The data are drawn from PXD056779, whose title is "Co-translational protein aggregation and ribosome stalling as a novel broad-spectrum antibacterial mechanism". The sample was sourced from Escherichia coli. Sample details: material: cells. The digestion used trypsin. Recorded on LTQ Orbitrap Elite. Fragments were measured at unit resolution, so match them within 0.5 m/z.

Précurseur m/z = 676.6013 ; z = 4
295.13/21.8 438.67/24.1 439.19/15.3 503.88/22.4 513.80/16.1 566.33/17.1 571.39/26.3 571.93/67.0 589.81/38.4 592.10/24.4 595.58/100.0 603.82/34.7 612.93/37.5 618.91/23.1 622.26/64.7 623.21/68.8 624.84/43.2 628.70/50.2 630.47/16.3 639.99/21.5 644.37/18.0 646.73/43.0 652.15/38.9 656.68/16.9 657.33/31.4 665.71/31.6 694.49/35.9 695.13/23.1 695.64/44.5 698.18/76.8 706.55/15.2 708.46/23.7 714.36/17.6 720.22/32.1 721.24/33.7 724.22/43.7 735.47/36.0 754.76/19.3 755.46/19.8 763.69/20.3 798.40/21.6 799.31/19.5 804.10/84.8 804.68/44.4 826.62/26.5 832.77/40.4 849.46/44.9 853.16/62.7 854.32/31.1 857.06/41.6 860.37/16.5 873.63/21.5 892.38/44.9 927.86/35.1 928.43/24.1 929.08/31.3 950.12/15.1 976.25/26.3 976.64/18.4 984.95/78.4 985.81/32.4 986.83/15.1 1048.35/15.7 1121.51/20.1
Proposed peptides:
  AAQLHIQITAHSPASADAANIEQAFK [0.99]
Calculated monoisotopic mass: 2702.3776 Da | Precursor error: -0.6 ppm | Matched intensity: 27% | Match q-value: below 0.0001 | Protein match: Glycine cleavage system transcriptional repressor (gcvR, P0A9I3) | Protein positions: 138-163 | Species: Escherichia coli | Precursor neutral mass: 2702.376 Da | Order not fixed by the main ion series: A1-T9, A10-A14, S15-D17, E22-K26
Identified fragments: b17+++ at 571.93 | b18+++ at 595.58 | y5+ at 622.26 | b20+++ at 657.33 | b14++ at 720.22 | y6+ at 735.47 | y7+ at 849.46 | b17++ at 857.06 | b18++ at 892.38 | b19++ at 927.86 | b9+ at 976.64 | b20++ at 984.95